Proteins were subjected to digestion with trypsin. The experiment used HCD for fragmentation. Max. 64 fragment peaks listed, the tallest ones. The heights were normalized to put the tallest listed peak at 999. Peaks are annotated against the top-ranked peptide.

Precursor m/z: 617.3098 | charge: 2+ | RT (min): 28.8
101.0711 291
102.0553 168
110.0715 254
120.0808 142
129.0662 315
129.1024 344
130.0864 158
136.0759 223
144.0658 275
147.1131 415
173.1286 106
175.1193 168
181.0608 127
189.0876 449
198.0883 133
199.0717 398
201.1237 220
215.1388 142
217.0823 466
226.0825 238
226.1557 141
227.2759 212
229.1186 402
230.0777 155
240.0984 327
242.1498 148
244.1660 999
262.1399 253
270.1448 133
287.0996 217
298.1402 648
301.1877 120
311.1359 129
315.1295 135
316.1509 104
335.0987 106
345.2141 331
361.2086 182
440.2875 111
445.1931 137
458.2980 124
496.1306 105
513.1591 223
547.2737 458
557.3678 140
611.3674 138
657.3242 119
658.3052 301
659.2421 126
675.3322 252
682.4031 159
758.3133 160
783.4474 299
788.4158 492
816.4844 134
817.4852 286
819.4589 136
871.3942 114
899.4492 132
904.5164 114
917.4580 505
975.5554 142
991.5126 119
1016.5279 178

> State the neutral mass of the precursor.
1232.605 Da, which is the difference m/z − 1.00728 multiplied by 2.

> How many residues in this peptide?
11 residues.

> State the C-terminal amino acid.
Lysine, written K.

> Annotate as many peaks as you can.
a1 = 101.0711, imm. F = 120.0808, y1-18 = 129.1024, y1-17 = 130.0864, y1 = 147.1131, b2-17 = 226.0825, y2-18 = 226.1557, y2 = 244.1660, internal-NGD = 287.0996, y3 = 345.2141, y4-18 = 440.2875, y4 = 458.2980, b5-17 = 513.1591, y5 = 557.3678, b6-18 = 659.2421, b7-18 = 758.3133, y7 = 819.4589, b8-18 = 871.3942, y8-17 = 917.4580, y9 = 991.5126

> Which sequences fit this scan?
QNGDDFVLTPK
Match confidence: 99%
Apparently also in the isolation window: DTVEIQGEVDK, 2+, precursor 616.80. Ions: b2 = 217.0823, y2 = 262.1399, b3 = 316.1509, y3 = 361.2086, b4 = 445.1931, y5 = 547.2737, y6 = 675.3322, y7 = 788.4158, y9 = 1016.5279